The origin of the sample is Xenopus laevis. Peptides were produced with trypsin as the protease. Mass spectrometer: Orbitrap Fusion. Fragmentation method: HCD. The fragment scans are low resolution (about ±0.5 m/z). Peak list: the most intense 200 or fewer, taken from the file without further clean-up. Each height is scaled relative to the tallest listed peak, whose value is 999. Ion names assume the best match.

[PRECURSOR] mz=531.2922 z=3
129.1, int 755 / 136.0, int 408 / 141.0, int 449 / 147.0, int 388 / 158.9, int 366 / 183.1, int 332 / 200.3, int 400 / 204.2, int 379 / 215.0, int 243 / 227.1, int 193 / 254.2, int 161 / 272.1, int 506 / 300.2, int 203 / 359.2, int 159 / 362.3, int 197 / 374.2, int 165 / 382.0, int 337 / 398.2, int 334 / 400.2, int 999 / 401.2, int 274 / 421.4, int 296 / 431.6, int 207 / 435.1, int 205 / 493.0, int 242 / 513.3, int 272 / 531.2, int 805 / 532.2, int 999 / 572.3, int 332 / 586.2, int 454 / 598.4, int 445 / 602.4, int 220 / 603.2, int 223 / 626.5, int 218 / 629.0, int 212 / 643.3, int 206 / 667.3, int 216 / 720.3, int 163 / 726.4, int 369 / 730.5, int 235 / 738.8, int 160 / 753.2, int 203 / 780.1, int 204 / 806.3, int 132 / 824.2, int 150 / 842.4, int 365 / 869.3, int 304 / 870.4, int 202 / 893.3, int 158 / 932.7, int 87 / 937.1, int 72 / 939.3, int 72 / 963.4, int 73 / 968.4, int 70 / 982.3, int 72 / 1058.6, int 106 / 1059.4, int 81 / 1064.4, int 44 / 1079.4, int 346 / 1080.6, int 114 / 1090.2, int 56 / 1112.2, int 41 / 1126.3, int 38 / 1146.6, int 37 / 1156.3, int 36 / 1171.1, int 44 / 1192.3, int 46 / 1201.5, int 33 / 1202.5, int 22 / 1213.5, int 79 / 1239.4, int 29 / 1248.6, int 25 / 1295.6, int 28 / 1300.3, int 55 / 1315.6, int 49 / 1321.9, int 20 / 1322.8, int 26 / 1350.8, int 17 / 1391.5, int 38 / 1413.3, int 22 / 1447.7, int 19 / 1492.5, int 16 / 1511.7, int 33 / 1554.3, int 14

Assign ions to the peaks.
147.0 [y1] | 204.2 [y2] | 400.2 [y4] | 513.3 [y5] | 626.5 [y6] | 362.3 [y7^2] | 1058.6 [y10] | 598.4 [y11^2] | 431.6 [y12^3] | 300.2 [b2] | 869.3 [b7] | 435.1 [b7^2] | 1079.4 [b9] | 129.1 [y1-H2O] | 272.1 [a2] | 136.0 [immonium Y] | 158.9 [immonium W] | 401.2 [y4 13C] | 870.4 [b7 13C] | 1059.4 [y10 13C]

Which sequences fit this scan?
- IWPHGDYPLIPVGK [0.99]